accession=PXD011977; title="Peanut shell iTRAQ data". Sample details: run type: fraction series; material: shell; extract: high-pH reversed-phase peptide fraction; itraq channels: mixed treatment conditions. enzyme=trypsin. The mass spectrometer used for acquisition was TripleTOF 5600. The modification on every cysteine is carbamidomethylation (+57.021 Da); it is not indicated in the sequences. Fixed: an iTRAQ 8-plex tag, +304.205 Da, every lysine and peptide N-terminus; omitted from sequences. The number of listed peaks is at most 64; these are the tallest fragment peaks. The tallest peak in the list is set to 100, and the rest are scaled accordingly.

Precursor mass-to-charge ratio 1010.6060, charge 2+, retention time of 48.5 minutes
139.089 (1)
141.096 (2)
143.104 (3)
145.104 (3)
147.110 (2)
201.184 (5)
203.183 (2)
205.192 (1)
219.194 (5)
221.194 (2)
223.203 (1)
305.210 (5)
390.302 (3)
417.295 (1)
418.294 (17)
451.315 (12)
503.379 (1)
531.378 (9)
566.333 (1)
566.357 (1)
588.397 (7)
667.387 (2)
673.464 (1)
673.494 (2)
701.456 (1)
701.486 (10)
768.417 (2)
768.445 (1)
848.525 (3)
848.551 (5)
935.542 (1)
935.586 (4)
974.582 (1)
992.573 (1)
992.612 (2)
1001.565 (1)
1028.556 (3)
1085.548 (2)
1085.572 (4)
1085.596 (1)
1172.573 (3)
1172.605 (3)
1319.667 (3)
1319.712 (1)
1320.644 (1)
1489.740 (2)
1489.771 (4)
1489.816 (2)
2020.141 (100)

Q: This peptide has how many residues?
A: Peptide length = 13 residues.

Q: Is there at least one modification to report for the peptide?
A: No modification to report.

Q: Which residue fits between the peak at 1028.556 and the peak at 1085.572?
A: A residue mass of 57.021, that of glycine (G), matches the observed gap of 57.016.

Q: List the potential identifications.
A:
1) LLGLFSGPYTTDK | 99%

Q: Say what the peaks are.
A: 305.210 (tag ion); 390.302 (a1); 418.294 (b1); 451.315 (y1); 503.379 (a2); 531.378 (b2); 566.333 (y2); 588.397 (b3); 667.387 (y3); 701.486 (b4); 768.445 (y4); 848.551 (b5); 935.586 (b6); 974.582 (b7-H2O); 992.612 (b7); 1001.565 (p-H2O(2+)); 1028.556 (y6); 1085.572 (y7); 1172.605 (y8); 1319.667 (y9); 1489.771 (y11); 2020.141 (p)

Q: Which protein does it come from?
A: Legume lectin domain-containing protein (Ahy_A07g036504, A0A445CGB9), residues 109 to 121; the same sequence is also encoded elsewhere (other genes: 1).

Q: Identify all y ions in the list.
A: y1, y2, y3, y4, y6, y7, y8, y9 and y11.

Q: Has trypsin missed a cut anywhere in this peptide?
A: None.

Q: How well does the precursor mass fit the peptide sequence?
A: The error is +23.4 ppm, given a calculated m/z of 1010.5824.